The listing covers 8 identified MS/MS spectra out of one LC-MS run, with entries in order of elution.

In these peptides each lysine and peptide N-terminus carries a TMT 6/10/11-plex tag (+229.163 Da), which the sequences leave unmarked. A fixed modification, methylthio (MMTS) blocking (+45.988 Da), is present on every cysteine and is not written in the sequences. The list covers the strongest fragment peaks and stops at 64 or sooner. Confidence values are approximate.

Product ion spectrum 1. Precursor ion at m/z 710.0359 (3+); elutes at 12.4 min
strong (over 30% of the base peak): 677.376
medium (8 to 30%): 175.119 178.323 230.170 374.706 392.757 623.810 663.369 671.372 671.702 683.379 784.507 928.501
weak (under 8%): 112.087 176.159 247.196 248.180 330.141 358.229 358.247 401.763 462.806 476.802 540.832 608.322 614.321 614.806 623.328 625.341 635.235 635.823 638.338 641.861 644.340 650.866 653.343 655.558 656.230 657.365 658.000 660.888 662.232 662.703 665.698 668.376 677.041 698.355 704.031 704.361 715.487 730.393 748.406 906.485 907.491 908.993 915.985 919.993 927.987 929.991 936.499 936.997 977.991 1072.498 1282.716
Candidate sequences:
1. QKS[Phospho]PAQSDSTTQRR | 99%
Chemical formula: C78[13C]8H149N26[15N]2O32P; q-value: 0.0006
Labelled peaks:
112.087: Imm-R-17
175.119: y1
230.170: cleaved tag
358.229: b1
358.247: b2^2+
374.706: y6^2+
392.757: b3-98^2+
476.802: b5-98^2+
540.832: b6-98^2+
614.806: y11-18^2+
623.810: y11^2+
641.861: b8-98^2+
677.376: precursor-98^3+
704.031: precursor-18^3+
704.361: precursor-17^3+
715.487: b2
730.393: y6-18
748.406: y6
784.507: b3-98
928.501: b13-98^2+
1282.716: b8-98

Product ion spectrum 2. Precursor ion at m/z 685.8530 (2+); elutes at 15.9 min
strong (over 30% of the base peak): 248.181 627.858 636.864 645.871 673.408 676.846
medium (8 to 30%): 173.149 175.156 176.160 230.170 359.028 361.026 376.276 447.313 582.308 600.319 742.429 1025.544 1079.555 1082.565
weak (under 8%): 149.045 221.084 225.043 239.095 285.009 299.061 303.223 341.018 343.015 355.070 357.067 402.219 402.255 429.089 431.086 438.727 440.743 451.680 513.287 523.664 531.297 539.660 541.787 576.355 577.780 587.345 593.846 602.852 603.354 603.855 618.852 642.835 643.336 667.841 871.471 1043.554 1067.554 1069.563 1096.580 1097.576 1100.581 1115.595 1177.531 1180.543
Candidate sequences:
1. TAES[Phospho]PEAK | 99%
Chemical formula: C50[13C]8H98N11[15N]2O22P
Labelled peaks:
230.170: cleaved tag
303.223: a1
376.276: y1
402.255: b2
447.313: y2
513.287: b3-18
531.297: b3
576.355: y3
600.319: b4-98
636.864: precursor-98^2+
673.408: y4
676.846: precursor-18^2+
742.429: y5-98
871.471: y6-98

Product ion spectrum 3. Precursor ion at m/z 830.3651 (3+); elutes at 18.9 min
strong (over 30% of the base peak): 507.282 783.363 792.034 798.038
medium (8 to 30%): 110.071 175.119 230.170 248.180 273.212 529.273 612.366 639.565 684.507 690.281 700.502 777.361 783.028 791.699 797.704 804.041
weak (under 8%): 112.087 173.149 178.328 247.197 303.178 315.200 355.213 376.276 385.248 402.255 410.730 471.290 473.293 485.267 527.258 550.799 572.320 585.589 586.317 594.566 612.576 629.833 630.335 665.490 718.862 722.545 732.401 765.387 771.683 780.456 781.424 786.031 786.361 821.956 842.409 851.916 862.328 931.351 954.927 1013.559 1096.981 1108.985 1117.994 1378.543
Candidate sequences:
1. ATARPATDSASTTS[Phospho]GDTCHQR | 90%
Chemical formula: C91[13C]4H159N31[15N]O40PS2
Labelled peaks:
110.071: Imm-H
112.087: Imm-R-17
175.119: y1
230.170: cleaved tag
273.212: a1
303.178: y2
315.200: b4^2+
355.213: b5-17^2+
402.255: b2
473.293: b3
507.282: b8^2+
550.799: b9^2+
586.317: b10^2+
612.366: b4-17
629.833: b11^2+
630.335: b11^2+ 13C
690.281: y5
765.387: b14-98^2+
780.456: b6-17
797.704: precursor-98^3+
862.328: y7
931.351: y8-98
1013.559: b8
1378.543: y13-98

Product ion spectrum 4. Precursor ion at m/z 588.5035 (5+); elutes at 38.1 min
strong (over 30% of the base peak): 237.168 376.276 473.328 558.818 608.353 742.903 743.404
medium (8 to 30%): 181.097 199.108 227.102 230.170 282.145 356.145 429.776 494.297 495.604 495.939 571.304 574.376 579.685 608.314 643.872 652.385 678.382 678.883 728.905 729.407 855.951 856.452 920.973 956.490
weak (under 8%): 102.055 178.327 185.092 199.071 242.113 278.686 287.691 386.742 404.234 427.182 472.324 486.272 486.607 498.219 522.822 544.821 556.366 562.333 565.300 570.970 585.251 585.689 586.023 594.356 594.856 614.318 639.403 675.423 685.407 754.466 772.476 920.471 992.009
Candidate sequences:
1. SSPKEEVAS[Phospho]EPEEAASPTTPK | 99%
Chemical formula: C115[13C]12H208N26[15N]3O47P; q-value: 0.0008
Labelled peaks:
102.055: Imm-E
181.097: internal PT-18
185.092: internal SP
199.108: internal PT
227.102: internal EP
230.170: cleaved tag
237.168: y2^2+
278.686: y3-18^2+
287.691: y3^2+
356.145: internal EPE
376.276: y1
386.742: y5^2+
404.234: b2
427.182: internal PEEA
429.776: b4^2+
473.328: y2
494.297: b5^2+
498.219: internal PEEAA
556.366: y3-18
558.818: b6^2+
574.376: y3
585.251: internal PEEAAS
608.353: b7^2+
643.872: b8^2+
675.423: y4
678.382: b9-98^2+
678.883: b9-98^2+ 13C
742.903: b10-98^2+
743.404: b10-98^2+ 13C
754.466: y5-18
772.476: y5
855.951: b12-98^2+
856.452: b12-98^2+ 13C
920.471: b13-98^2+

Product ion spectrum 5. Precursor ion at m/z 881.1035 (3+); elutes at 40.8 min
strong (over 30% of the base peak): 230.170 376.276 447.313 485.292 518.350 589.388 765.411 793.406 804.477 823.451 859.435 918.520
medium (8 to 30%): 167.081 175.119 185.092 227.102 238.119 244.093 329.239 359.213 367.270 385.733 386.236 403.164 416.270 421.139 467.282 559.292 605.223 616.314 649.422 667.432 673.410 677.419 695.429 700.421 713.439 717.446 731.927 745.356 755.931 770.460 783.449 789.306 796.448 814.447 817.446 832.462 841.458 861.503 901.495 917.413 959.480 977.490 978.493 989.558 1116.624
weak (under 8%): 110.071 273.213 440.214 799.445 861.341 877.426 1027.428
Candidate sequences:
1. VSS[Phospho]PLPSPSAM[Oxidation]SDAANSQAAAK | 98%
Chemical formula: C102[13C]8H184N27[15N]2O41PS; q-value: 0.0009
Labelled peaks:
167.081: internal PS-18
185.092: internal PS
230.170: cleaved tag
329.239: b1
376.276: y1
403.164: internal PSAM[Oxidation]
416.270: b2
421.139: internal AM[Oxidation]SD
440.214: internal PSPSA
447.313: y2
485.292: b3-98
518.350: y3
589.388: y4
605.223: internal PSAM[Oxidation]SD
695.429: b5-98
700.421: y5-17
717.446: y5
765.411: a5
793.406: b5
804.477: y6
901.495: y7-17
918.520: y7
959.480: b7-18
977.490: b7
978.493: b7 13C
989.558: y8

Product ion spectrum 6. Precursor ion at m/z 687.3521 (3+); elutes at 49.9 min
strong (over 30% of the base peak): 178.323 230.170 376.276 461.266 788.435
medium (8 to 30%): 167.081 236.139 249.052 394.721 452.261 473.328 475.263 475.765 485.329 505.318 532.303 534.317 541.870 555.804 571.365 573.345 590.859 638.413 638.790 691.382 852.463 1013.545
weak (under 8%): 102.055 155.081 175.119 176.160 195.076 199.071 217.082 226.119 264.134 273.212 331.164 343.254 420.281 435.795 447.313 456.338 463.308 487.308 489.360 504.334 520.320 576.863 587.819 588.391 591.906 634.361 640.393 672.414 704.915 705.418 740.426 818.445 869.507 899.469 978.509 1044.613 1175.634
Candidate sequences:
1. ILDDPS[Phospho]PPQPGEEK | 99%
Chemical formula: C82[13C]8H145N18[15N]2O32P; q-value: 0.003
Labelled peaks:
102.055: Imm-E
230.170: cleaved tag
343.254: b1
376.276: y1
394.721: y5^2+
456.338: b2
487.308: y2-18
505.318: y2
555.804: y8^2+
571.365: b3
634.361: y3
691.382: y4
788.435: y5
852.463: b6-98
899.469: y6-17
1013.545: y7

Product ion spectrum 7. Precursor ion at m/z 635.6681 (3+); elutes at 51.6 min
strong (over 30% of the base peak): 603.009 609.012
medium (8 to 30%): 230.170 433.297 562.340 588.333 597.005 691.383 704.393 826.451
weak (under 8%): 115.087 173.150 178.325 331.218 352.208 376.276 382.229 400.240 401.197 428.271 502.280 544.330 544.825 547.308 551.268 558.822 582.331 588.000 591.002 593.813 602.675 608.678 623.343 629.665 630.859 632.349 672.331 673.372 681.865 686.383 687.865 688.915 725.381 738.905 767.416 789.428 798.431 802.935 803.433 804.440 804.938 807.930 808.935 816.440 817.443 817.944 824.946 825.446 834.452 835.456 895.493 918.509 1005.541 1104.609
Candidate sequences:
1. TS[Phospho]FRVSNLEEGK | 99%
Chemical formula: C74[13C]8H136N19[15N]2O28P; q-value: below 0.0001
Labelled peaks:
230.170: cleaved tag
331.218: b1
352.208: b4-98^2+
376.276: y1
400.240: b2-98
401.197: b4^2+
433.297: y2
502.280: b7-98^2+
544.330: y3-18
547.308: b3-98
551.268: b7^2+
558.822: b8-98^2+
562.340: y3
603.009: precursor-98^3+
623.343: b9-98^2+
629.665: precursor-18^3+
630.859: y9^2+
672.331: b9^2+
673.372: y4-18
687.865: b10-98^2+
691.383: y4
704.393: y10^2+
738.905: y11-98^2+
918.509: y6
1005.541: y7
1104.609: y8

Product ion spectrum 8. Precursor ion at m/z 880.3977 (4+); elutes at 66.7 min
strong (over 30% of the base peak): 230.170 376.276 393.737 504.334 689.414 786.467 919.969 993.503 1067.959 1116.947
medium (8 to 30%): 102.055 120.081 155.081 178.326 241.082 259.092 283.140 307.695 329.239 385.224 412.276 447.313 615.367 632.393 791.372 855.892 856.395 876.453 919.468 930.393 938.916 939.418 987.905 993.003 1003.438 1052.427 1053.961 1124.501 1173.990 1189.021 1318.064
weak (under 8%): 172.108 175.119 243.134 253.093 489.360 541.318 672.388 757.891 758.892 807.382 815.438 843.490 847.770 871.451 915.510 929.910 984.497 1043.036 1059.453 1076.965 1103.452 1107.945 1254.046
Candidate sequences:
1. VT[Phospho]EGTIREEQEECDEELEEEPGQGAK | 95%
Chemical formula: C135[13C]8H231N34[15N]2O60PS2; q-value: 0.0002
Labelled peaks:
102.055: Imm-E
155.081: internal PG
230.170: cleaved tag
241.082: internal EE-18
243.134: internal EL
259.092: internal EE
283.140: internal PGQ
329.239: b1
376.276: y1
385.224: y6-17^2+
393.737: y6^2+
412.276: b2-98
447.313: y2
504.334: y3
541.318: b3-98
615.367: y4-17
632.393: y4
672.388: y5-17
689.414: y5
786.467: y6
791.372: b11^2+
855.892: b12^2+
856.395: b12^2+ 13C
915.510: y7
930.393: b13^2+
938.916: b14-98^2+
939.418: b14-98^2+ 13C
987.905: b14^2+
1003.438: b15-98^2+
1052.427: b15^2+
1067.959: b16-98^2+
1107.945: b16-18^2+
1116.947: b16^2+
1124.501: b17-98^2+
1189.021: b18-98^2+
1318.064: b20-98^2+

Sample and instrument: Species sampled: Mus musculus. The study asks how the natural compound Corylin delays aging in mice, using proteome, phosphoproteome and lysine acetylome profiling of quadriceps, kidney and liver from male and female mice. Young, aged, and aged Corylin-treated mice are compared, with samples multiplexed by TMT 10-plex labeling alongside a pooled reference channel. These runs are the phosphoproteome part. Conditions of this sample: strain: C57BL/6J; material: quadriceps muscle; extract: TiO2 phosphopeptide enrichment (acetyl-lysine flow-through); sex: male; mixed groups: young, aged, aged + Corylin, pooled reference. Protein digestion was performed with trypsin. Tandem mass spectra were obtained on Orbitrap Fusion Lumos.